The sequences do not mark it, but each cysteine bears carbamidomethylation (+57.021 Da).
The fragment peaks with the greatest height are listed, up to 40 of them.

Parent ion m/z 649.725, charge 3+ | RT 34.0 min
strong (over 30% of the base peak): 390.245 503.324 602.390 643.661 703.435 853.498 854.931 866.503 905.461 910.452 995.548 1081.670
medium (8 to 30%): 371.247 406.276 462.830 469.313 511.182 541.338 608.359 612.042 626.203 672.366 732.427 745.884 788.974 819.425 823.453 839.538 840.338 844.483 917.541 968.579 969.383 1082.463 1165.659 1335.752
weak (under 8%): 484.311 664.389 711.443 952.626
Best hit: IKELKGLGLEYTVISVGK
Confidence: 99%
Could also be: none found
Calculated mass: 1946.1452 Da
Share of listed intensity explained: 49%
Bonds covered: 12 of 17
Neutral mass: 1946.153 Da
Order not shown by the fragments: G6-L7, I14-K18
Marked peaks: 484.311 b4 | 503.324 y5 | 541.338 b10++ | 602.390 y6 | 664.389 b12-H2O++ | 703.435 y7 | 732.427 y14++ | 788.974 y15++ | 839.538 b8 | 844.483 y16-H2O++ | 853.498 y16++ | 866.503 y8 | 917.541 y17++ | 952.626 b9 | 995.548 y9 | 1081.670 b10 | 1165.659 y11 | 1335.752 y13

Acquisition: Species sampled: Arabidopsis thaliana. Conditions of this sample: strain: Col-0; time: 2.5 weeks growth; medium: soil, 16 hour photoperiod. Cleavage enzyme: trypsin. The mass spectrometer used for acquisition was Q Exactive.